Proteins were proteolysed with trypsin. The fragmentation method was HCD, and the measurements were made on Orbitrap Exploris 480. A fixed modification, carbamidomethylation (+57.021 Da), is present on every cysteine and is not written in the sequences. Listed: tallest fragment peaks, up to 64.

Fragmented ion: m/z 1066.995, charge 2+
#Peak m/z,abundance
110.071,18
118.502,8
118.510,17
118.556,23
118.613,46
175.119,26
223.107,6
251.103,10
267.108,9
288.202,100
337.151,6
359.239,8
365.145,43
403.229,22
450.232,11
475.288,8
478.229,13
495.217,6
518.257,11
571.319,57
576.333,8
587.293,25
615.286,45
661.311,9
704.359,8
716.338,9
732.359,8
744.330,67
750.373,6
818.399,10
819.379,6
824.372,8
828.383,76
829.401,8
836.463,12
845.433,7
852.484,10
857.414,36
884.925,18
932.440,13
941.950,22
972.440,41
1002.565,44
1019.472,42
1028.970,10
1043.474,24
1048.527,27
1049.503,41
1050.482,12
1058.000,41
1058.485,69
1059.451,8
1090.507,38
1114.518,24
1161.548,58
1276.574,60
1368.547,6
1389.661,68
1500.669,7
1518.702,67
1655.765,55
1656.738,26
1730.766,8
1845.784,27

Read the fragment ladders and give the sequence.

Precursor record: m/z 1066.995 | charge 2+ | neutral mass 2131.975 Da.

Stepping through the y ions from the C-terminus, beginning from water plus a proton (19.018):
y1 175.119: +156.101 = R
y2 288.202: +113.083 = L/I
y3 403.229: +115.027 = D
y4 518.257: +115.028 = D
y6 704.359: +186.102 = a gap that fits S + V (order open)
y7 818.399: +114.040 = N
y8 932.440: +114.041 = N
y9 1019.472: +87.032 = S
y10 1090.507: +71.035 = A
y11 1161.548: +71.041 = A
y12 1276.574: +115.026 = D
y13 1389.661: +113.087 = L/I
y14 1518.702: +129.041 = E
y15 1655.765: +137.063 = H
Mass difference, last y ion to MH+: 477.22 = an unread stretch

Start at 1.007 (a proton) and follow the b series from the N-terminus:
b2 251.103: +250.096 = a gap that fits S + Y (order open)
b3 365.145: +114.042 = N
b4 478.229: +113.084 = L/I
b5 615.286: +137.057 = H
b6 744.330: +129.044 = E
b7 857.414: +113.084 = L/I
b8 972.440: +115.026 = D
b9 1043.474: +71.034 = A
b10 1114.518: +71.044 = A
b 1730.766: +616.248 = an unread stretch
b 1845.784: +115.018 = D
From the last b ion up to MH+ less water: 269.19 = a gap that fits L/I + R (order open)

Combined: <gap 250.096>NLHELDAASNN<gap 186.102>DDLR. These steps give only the mass of each gap. L = Leu or Ile.

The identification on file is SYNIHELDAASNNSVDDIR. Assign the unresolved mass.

SY accounts for the 250.096 gap (calc. 250.095).
SV accounts for the 186.102 gap (calc. 186.100).
The peptide's calculated mass is 2131.977 Da.

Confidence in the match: firm, 99%
Annotation: 110.071 (imm(H)); 175.119 (y1); 223.107 (a2); 251.103 (b2); 267.108 (int(HE)); 288.202 (y2); 337.151 (a3); 365.145 (b3); 403.229 (y3); 450.232 (a4); 478.229 (b4); 495.217 (int(HELD)); 518.257 (y4); 587.293 (a5); 615.286 (b5); 704.359 (y6); 716.338 (a6); 744.330 (b6); 818.399 (y7); 819.379 (y15-H2O 2+); 828.383 (y15 2+); 857.414 (b7); 884.925 (y16 2+); 932.440 (y8); 941.950 (y17 2+); 972.440 (b8); 1019.472 (y9); 1043.474 (b9); 1058.485 (p-NH3 2+); 1090.507 (y10); 1114.518 (b10); 1161.548 (y11); 1276.574 (y12); 1389.661 (y13); 1518.702 (y14); 1655.765 (y15); 1730.766 (b16); 1845.784 (b17)